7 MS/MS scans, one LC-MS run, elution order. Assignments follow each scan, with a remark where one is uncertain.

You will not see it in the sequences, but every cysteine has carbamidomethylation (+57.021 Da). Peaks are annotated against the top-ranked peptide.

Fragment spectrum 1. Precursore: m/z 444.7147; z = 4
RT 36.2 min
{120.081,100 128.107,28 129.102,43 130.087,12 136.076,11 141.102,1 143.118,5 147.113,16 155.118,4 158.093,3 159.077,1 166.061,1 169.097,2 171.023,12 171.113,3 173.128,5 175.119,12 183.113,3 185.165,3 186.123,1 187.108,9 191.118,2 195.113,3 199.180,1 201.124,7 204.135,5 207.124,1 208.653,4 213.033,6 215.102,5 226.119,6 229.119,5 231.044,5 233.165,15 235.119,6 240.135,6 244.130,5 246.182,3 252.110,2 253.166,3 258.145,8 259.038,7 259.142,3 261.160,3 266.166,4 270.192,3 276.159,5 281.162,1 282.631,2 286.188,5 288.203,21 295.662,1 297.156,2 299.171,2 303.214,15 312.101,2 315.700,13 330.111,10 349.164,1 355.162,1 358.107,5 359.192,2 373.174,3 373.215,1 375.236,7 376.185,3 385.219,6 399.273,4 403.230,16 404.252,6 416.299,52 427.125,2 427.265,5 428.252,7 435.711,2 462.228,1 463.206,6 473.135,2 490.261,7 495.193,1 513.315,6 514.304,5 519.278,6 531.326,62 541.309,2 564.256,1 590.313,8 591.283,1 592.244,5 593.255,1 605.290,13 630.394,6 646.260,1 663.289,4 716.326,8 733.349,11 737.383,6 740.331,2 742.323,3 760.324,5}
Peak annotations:
147.113	y1
276.159	y2
404.252	y3
519.278	y4
590.313	y5
295.662	y5^2
737.383	y6
261.160	b2
376.185	b3
129.102	y1-18
130.087	y1-17
258.145	y2-18
233.165	a2
349.164	int PHN
355.162	int DKE-18
373.174	int DKE
463.206	int PHNN
495.193	int HNNE
592.244	int PHNNE
663.289	int PHNNEA
120.081	imm F
Rank 1: FIDPHNNEAFADKEK with an M+1 precursor
ID confidence: 65%
Other candidates: FIDPHN[Deamidated]NEAFADKEK 15%; FIDPHNN[Deamidated]EAFADKEK 15%
Neutral mass: 1774.830 Da (M+1 peak)

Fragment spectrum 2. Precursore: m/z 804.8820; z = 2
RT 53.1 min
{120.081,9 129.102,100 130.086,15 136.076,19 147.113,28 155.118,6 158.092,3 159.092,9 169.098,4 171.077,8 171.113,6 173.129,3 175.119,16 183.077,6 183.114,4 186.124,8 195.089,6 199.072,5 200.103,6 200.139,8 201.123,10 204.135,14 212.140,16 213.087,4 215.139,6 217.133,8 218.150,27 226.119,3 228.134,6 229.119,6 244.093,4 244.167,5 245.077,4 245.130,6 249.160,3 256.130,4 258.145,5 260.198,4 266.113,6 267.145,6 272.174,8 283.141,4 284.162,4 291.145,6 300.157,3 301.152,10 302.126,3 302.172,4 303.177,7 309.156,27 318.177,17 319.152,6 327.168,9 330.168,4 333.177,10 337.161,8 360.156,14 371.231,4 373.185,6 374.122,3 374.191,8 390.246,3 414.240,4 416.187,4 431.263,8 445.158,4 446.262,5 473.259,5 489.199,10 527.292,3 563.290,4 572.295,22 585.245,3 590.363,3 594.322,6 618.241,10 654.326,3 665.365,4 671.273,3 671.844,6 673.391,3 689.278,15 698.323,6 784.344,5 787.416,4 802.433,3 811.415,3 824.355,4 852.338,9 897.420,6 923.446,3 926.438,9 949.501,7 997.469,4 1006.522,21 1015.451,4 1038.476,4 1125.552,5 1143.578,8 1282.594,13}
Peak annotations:
147.113	y1
204.135	y2
318.177	y3
431.263	y4
594.322	y5
665.365	y6
923.446	y8
1038.476	y9
1282.594	y11
199.072	b2
327.168	b3
1015.451	b9
129.102	y1-18
130.086	y1-17
186.124	y2-18
301.152	y3-17
414.240	y4-17
309.156	b3-18
171.077	a2
360.156	int PFD
374.122	int DEE
445.158	int DEEA
489.199	int PFDE
618.241	int PFDEE
689.278	int PFDEEA
120.081	imm F
136.076	imm Y
Rank 1: [Delta:H(2)C(2)]-DGKPFDEEAYINGK
ID confidence: 85%
Other candidates: none
Neutral mass: 1607.749 Da

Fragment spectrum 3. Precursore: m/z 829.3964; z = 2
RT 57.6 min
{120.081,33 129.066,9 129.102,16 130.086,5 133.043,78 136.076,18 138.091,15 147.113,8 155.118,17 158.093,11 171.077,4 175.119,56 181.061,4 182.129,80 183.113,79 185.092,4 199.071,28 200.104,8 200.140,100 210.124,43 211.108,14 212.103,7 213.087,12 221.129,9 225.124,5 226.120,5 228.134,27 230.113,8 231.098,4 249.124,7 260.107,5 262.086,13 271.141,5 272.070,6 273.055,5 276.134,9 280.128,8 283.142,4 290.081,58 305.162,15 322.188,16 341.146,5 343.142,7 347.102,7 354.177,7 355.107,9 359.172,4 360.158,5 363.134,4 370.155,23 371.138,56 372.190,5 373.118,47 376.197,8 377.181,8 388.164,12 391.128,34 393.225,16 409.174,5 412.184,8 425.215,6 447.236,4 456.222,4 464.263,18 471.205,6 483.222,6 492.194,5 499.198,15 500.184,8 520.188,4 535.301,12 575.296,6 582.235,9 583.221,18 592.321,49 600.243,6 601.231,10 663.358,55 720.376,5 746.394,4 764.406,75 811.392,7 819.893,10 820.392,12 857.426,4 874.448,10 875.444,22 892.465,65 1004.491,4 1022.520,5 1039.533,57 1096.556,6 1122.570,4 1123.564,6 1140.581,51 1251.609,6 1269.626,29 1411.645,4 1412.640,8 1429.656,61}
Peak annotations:
175.119	y1
322.188	y2
393.225	y3
464.263	y4
535.301	y5
592.321	y6
663.358	y7
764.406	y8
892.465	y9
1039.533	y10
1140.581	y11
1269.626	y12
1429.656	y13
228.134	b2
388.164	b3
158.093	y1-17
305.162	y2-17
376.197	y3-17
447.236	y4-17
575.296	y6-17
746.394	y8-18
874.448	y9-18
875.444	y9-17
1122.570	y11-18
1123.564	y11-17
1251.609	y12-18
1411.645	y13-18
1412.640	y13-17
210.124	b2-18
211.108	b2-17
370.155	b3-18
371.138	b3-17
499.198	b4-18
500.184	b4-17
600.243	b5-18
601.231	b5-17
200.140	a2
819.893	precursor-18^2
129.066	int AG
200.104	int AGA
212.103	int QT-18
213.087	int ET-18
221.129	int TF-28
230.113	int QT
231.098	int ET
249.124	int TF
260.107	int VC
262.086	int CE-28
271.141	int AGAA
272.070	int CE-18
276.134	int FQ
290.081	int CE
359.172	int TFQ-18
373.118	int CET-18
377.181	int TFQ
391.128	int CET
120.081	imm F
133.043	imm C(cam)
820.392	precursor-18^2 13C
Rank 1: QVCETFQTAGAAAFR with an M+1 precursor
ID confidence: 99%
Other candidates: none
Neutral mass: 1656.778 Da (M+1 peak)

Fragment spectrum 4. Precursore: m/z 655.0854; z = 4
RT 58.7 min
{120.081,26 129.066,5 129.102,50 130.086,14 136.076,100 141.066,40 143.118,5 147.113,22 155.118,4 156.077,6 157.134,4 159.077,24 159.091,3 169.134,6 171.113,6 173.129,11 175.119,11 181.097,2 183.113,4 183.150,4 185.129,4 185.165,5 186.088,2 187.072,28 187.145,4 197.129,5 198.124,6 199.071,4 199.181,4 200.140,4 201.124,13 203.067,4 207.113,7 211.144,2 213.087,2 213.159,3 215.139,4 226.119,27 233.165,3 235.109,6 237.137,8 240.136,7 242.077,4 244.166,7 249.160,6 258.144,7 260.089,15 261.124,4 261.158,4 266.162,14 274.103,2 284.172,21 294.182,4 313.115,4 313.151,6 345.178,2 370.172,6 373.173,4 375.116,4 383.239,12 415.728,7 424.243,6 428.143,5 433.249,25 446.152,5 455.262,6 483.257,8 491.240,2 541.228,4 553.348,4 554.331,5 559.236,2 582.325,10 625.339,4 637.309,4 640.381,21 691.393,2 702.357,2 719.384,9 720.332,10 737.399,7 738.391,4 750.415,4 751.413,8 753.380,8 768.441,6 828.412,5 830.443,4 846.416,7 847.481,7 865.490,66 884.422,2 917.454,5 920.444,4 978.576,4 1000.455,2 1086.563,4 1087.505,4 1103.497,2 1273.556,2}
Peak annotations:
147.113	y1
284.172	y2
383.239	y3
553.348	y5
640.381	y6
768.441	y7
865.490	y8
433.249	y8^2
978.576	y9
187.072	b2
274.103	b3
446.152	b5
559.236	b6
1103.497	b11
129.102	y1-18
130.086	y1-17
266.162	y2-18
751.413	y7-17
847.481	y8-18
424.243	y8-18^2
313.115	b4-18
428.143	b5-18
541.228	b6-18
1273.556	b13-18
159.077	a2
143.118	int GI-28
157.134	int IA-28
171.113	int GI
173.129	int SI-28
183.113	int SI-18
183.150	int LP-28
185.129	int IA
185.165	int IV-28
198.124	int PQ-28
201.124	int SI
203.067	int DS
207.113	int AY-28
211.144	int LP
213.159	int IV
226.119	int PQ
235.109	int AY
237.137	int VH
240.136	int EK-18
242.077	int DSG-18
258.144	int EK
260.089	int DSG
313.151	int PQS
345.178	int KDT
370.172	int PQSG
373.173	int EKD
375.116	int DSGD
483.257	int PQSGI
582.325	int PQSGIV
136.076	imm Y
Rank 1: ADSGDIATEKDTSIAYLPQSGIVHK with an M+1 precursor
ID confidence: 99%
Other candidates: none
Neutral mass: 2616.312 Da (M+1 peak)

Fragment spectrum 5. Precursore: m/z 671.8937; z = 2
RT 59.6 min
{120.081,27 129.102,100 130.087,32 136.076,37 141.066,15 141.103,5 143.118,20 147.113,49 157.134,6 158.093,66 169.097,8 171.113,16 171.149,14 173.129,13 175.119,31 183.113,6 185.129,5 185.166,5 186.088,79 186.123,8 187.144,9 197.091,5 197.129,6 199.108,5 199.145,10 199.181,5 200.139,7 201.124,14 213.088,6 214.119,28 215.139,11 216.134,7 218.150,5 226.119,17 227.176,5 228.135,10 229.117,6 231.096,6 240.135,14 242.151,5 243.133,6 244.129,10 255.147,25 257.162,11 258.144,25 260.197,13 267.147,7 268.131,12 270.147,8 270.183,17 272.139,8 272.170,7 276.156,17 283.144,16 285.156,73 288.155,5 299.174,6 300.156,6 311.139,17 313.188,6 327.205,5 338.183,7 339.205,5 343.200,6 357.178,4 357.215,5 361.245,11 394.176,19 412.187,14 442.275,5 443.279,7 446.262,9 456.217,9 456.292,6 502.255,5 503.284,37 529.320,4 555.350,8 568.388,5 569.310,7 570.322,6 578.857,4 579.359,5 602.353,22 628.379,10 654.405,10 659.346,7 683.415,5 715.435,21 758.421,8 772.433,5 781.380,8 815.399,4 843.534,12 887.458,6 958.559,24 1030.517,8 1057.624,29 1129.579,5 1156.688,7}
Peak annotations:
147.113	y1
276.156	y2
446.262	y4
503.284	y5
602.353	y6
715.435	y7
843.534	y8
958.559	y9
1057.624	y10
529.320	y10^2
1156.688	y11
578.857	y11^2
186.088	b2
285.156	b3
129.102	y1-18
130.087	y1-17
258.144	y2-18
267.147	b3-18
268.131	b3-17
158.093	a2
257.162	a3
214.119	int VGG
228.135	int GGI
270.183	int AVV
300.156	int GIE
327.205	int LVGG
343.200	int VDK
357.178	int GGIE
357.215	int DKL
579.359	y11^2 13C
Rank 1: NAVVDKLVGGIEK with an M+1 precursor
ID confidence: 99%
Other candidates: none
Neutral mass: 1341.773 Da (M+1 peak)

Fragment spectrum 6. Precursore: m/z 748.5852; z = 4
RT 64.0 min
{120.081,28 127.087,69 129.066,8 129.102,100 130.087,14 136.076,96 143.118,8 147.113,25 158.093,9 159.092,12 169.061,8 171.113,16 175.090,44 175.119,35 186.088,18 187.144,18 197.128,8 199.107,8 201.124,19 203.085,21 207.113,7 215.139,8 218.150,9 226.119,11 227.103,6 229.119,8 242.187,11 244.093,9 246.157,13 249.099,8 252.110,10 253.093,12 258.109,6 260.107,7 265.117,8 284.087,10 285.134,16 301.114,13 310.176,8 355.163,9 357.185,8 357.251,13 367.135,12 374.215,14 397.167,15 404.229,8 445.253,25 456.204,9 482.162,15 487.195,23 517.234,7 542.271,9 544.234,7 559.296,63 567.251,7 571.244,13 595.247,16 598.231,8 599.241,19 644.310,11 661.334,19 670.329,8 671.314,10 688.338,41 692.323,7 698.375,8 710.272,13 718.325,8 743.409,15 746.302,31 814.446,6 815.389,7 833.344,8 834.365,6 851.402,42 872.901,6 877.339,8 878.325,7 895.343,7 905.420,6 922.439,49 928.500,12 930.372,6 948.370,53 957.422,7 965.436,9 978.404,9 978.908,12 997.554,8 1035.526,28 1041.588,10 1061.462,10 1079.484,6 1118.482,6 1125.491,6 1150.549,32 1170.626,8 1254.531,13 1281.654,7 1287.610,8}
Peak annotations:
175.119	y1
246.157	y2
374.215	y3
445.253	y4
559.296	y5
688.338	y6
851.402	y7
922.439	y8
1035.526	y9
1150.549	y10
1287.610	y11
644.310	y11^2
815.389	y14^2
872.901	y15^2
965.436	y17^2
203.085	b2
599.241	b5
833.344	b7
948.370	b8
1061.462	b9
1118.482	b10
978.404	b17^2
158.093	y1-17
357.185	y3-17
542.271	y5-17
670.329	y6-18
671.314	y6-17
905.420	y8-17
692.323	y12-18^2
175.090	a2
143.118	int IG-28
171.113	int IG
186.088	int GQ
201.124	int DI-28
229.119	int DI
244.093	int QD
252.110	int NH
253.093	int HD
260.107	int MQ
285.134	int HF
301.114	int GQD
367.135	int DNH
397.167	int MQH
482.162	int DNHD
487.195	int HFSD
544.234	int MQHF
120.081	imm F
136.076	imm Y
978.908	b17^2 13C
Rank 1: AMMQHFSDIGQDIDNHDIAYENAQAR with an M+1 precursor
ID confidence: 99%
Other candidates: none
Neutral mass: 2990.312 Da (M+1 peak)

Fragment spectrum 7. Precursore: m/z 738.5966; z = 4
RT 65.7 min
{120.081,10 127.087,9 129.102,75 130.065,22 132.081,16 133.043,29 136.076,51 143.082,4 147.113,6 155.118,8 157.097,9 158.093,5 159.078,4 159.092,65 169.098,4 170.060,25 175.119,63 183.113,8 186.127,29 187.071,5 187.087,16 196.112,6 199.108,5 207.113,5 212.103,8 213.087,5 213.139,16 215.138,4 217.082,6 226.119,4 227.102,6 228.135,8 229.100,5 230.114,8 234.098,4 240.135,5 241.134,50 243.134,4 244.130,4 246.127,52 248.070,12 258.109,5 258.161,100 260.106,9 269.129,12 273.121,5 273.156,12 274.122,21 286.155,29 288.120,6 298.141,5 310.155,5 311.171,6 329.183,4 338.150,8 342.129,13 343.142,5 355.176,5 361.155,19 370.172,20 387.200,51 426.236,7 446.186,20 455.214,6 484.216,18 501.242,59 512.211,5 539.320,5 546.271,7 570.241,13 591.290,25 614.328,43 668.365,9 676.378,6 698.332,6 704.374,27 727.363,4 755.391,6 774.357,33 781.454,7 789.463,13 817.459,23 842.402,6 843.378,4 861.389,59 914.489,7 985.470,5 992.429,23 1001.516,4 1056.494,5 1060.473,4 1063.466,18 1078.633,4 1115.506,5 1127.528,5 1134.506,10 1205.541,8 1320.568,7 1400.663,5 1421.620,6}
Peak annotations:
175.119	y1
387.200	y3
501.242	y4
614.328	y5
774.357	y6
861.389	y7
992.429	y8
1063.466	y9
1134.506	y10
1205.541	y11
1320.568	y12
1421.620	y13
286.155	b2
446.186	b3
1400.663	b12
158.093	y1-17
273.121	y2-17
370.172	y3-17
484.216	y4-17
843.378	y7-18
1115.506	y20-17^2
258.161	a2
143.082	int AA
159.078	int DA-28
187.071	int DA
199.108	int PE-28
212.103	int NP
213.087	int PD
217.082	int TD
227.102	int PE
228.135	int IN
244.130	int DK
246.127	int CL-28
248.070	int SC
258.109	int DAA
260.106	int VC
273.156	int SGK
274.122	int CL
288.120	int TDA
342.129	int PED
343.142	int CLS-18
361.155	int CLS
455.214	int PEDL
570.241	int PEDLD
698.332	int PEDLDK
133.043	imm C(cam)
159.092	imm W
Rank 1: WVCLSGKPEDLDKTDAAAMSCINPDR with an M+2 precursor
ID confidence: 99%
Other candidates: none
Neutral mass: 2950.357 Da (M+2 peak)

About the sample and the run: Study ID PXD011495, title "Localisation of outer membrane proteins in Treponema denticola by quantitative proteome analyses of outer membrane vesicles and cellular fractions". Sample organism: Treponema denticola ATCC 35405. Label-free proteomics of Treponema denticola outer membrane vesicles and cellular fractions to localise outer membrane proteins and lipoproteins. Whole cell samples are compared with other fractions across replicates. Enzymatic digestion was performed using trypsin. Instrument: Q Exactive, HCD.